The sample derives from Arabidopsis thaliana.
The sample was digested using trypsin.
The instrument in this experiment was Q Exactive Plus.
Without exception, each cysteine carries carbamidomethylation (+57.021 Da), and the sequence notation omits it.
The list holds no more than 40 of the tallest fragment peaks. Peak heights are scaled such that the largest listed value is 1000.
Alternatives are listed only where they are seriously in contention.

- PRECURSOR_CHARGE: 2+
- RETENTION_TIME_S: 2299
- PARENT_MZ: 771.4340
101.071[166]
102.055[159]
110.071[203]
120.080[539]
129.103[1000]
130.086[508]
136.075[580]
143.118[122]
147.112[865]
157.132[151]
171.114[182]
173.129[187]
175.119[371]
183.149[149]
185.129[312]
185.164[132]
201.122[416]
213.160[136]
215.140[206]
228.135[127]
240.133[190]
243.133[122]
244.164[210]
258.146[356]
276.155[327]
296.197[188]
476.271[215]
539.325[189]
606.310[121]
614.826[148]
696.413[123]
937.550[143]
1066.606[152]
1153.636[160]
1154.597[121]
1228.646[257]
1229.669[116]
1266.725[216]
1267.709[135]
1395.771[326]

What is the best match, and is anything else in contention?
1. LSLPQRLEESLEK: firm, 99%

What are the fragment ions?
y1-H2O = 129.103, y1 = 147.112, y1-NH3 = 130.086, b2 = 201.122, y2-H2O = 258.146, y2 = 276.155, b12 = 1395.771, y10 = 1228.646, b11 = 1266.725, y4 = 476.271, internal LE-CO = 215.140, b5 = 539.325, b3-H2O = 296.197, a2 = 173.129, Imm-Q = 101.071, b10 = 1153.636, Imm-E = 102.055, b9 = 1066.606, y10^2 = 614.826, b8 = 937.550, internal LE = 243.133, y10-NH3^2 = 606.310